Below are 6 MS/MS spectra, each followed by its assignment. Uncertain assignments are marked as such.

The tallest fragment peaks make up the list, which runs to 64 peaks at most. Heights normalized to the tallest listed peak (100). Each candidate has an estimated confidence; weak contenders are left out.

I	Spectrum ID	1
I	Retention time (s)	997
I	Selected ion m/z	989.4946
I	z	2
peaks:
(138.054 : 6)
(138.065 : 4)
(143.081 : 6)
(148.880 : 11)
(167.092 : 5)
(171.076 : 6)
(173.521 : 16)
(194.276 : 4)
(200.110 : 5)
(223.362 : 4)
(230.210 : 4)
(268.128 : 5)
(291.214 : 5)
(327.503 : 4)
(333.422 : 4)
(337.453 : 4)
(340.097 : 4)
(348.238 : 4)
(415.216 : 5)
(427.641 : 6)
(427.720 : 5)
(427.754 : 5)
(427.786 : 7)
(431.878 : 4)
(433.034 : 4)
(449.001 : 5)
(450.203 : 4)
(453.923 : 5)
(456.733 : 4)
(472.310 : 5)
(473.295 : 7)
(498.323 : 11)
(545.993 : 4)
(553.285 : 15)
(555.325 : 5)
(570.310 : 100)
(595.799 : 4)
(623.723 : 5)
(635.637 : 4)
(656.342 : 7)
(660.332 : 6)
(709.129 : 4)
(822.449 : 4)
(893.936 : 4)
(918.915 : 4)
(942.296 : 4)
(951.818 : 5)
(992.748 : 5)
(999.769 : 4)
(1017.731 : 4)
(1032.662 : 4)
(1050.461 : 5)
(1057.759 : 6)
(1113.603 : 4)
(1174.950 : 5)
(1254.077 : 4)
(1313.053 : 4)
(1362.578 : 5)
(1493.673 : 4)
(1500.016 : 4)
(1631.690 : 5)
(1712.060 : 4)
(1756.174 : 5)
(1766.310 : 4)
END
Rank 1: unknown
Neutral mass: 1976.975 Da

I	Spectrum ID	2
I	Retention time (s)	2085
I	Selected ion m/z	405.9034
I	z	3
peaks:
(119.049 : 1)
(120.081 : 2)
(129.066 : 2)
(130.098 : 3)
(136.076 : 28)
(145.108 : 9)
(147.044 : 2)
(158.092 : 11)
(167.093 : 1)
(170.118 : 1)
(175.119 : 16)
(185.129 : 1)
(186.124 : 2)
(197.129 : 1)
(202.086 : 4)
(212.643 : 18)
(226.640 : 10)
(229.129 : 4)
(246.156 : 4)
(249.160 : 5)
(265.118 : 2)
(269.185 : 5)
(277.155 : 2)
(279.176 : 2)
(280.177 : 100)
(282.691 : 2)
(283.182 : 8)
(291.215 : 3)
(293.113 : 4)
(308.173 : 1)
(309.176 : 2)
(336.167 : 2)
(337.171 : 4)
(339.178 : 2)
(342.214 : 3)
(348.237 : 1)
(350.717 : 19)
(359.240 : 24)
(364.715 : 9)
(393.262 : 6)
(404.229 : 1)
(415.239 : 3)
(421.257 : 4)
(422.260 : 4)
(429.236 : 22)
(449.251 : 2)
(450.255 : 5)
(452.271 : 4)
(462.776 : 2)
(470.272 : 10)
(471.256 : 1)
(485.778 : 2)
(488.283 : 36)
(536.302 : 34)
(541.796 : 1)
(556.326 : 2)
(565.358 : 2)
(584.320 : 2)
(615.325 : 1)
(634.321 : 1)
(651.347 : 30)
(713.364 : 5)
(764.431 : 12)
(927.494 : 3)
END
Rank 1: no peptide assigned
Neutral mass: 1214.688 Da

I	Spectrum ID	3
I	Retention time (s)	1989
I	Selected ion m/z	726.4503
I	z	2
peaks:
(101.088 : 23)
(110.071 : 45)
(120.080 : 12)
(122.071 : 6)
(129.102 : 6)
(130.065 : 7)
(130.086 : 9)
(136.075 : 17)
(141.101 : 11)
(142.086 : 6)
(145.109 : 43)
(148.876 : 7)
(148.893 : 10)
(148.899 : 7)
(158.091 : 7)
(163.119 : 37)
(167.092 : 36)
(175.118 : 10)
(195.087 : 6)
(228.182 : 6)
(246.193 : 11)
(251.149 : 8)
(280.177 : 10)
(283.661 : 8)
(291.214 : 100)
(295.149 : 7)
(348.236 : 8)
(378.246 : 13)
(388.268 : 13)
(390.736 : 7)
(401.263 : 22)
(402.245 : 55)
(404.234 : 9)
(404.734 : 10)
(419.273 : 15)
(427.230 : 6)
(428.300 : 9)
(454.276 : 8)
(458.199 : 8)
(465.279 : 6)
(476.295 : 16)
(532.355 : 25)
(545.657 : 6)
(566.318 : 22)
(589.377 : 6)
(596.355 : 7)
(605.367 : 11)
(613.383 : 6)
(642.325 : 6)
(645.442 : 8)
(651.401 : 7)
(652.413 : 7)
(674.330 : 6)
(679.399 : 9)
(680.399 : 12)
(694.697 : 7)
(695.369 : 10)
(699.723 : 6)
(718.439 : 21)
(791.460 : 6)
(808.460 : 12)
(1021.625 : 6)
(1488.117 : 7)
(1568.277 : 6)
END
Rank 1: not identified
Neutral mass: 1450.886 Da

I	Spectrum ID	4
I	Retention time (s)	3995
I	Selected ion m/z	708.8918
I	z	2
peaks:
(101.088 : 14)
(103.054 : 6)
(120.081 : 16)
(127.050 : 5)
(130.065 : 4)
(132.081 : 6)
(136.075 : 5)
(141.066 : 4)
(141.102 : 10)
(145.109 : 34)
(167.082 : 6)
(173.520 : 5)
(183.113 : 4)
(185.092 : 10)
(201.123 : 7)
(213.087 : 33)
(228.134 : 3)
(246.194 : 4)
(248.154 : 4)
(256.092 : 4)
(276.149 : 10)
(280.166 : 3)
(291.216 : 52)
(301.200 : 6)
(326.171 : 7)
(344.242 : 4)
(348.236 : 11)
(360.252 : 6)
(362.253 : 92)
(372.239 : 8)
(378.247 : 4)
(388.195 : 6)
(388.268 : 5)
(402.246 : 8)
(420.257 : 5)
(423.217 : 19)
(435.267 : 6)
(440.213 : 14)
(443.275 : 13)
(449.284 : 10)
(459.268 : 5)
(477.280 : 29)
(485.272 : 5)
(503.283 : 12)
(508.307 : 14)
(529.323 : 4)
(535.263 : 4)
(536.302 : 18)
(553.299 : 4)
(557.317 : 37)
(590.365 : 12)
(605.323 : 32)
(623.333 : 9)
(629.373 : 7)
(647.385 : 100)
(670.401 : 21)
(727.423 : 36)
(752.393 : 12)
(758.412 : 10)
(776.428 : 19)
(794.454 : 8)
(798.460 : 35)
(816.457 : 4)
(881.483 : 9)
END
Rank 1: (itraq4)-DYLPGHLDAK(itraq4) (prob. 0.85); alternatively anything else (prob. 0.15)
Modified residues: an iTRAQ 4-plex tag on the N-terminus and an iTRAQ 4-plex tag on K10; Precursor mass error: +2.7 ppm; Protein's organism: Homo sapiens; Neutral mass: 1415.769 Da
Annotation: 136.075 is imm. Y; 145.109 is cleaved tag; 291.216 is y1+; 344.242 is y2-H2O+; 362.253 is y2+; 459.268 is y3-H2O+; 477.280 is y3+; 590.365 is y4+; 727.423 is y5+

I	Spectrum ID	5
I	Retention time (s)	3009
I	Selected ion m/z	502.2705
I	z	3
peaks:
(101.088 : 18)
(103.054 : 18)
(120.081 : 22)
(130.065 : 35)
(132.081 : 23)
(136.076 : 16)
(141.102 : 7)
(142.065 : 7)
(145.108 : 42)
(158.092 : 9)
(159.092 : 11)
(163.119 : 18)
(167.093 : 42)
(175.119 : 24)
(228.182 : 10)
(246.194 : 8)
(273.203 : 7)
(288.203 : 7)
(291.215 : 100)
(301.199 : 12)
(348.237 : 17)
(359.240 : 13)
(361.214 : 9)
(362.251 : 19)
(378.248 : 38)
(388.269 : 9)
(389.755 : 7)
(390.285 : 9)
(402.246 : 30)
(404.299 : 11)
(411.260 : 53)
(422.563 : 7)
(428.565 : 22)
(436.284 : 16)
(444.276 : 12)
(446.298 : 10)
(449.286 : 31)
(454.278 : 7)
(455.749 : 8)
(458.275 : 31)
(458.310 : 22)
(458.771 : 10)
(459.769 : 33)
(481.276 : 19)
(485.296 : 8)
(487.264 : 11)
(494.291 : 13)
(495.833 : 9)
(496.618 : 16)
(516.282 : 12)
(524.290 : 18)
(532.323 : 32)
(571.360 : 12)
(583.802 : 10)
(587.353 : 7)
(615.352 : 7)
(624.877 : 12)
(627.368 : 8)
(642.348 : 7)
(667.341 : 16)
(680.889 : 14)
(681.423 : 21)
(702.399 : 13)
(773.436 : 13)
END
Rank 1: not identified
Neutral mass: 1503.790 Da

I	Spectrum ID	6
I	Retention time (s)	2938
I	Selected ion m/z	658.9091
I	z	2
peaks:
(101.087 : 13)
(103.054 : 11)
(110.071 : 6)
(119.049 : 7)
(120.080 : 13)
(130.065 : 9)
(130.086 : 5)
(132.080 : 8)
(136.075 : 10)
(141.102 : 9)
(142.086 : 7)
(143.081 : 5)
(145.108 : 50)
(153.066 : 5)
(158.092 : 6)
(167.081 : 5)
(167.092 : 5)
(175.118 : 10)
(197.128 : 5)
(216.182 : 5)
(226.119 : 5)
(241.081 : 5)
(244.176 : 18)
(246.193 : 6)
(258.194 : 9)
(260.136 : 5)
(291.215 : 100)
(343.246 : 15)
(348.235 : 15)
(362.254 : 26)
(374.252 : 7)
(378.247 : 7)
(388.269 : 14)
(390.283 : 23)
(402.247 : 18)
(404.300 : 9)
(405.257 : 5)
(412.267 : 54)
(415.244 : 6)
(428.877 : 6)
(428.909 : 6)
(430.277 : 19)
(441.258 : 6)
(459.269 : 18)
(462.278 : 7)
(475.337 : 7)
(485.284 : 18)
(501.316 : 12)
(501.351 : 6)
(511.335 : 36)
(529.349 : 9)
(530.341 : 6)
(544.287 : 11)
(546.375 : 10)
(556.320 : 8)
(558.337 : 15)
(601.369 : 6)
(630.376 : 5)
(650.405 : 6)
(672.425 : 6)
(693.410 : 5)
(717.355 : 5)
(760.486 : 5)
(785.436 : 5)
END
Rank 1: (itraq4)-LSNVLQQVK(itraq4) (prob. 0.70); alternatively anything else (prob. 0.30)
Neutral mass: 1315.804 Da
Annotation: 145.108 is cleaved tag; 258.194 is b1+; 291.215 is y1+; 390.283 is y2+; 441.258 is b3-H2O+; 459.269 is b3+; 501.316 is y3-NH3+; 530.341 is a4+; 558.337 is b4+

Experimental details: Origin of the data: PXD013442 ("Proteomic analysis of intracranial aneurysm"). Origin (species): Homo sapiens. Pooled tissue disrupted in liquid nitrogen, lysed in 0.5% SDS/100 mM TEAB, BCA assay; serum pooled and depleted with MARS-14 column; iTRAQ labelling; LC-MS/MS on LTQ Orbitrap. Experimental condition: material: brain vessel tissue; groups in itraq mix: control and three intracranial aneurysm subgroups (pooled). For digestion, trypsin was used. The peptide ions were fragmented by HCD; the mass spectrometer was LTQ Orbitrap.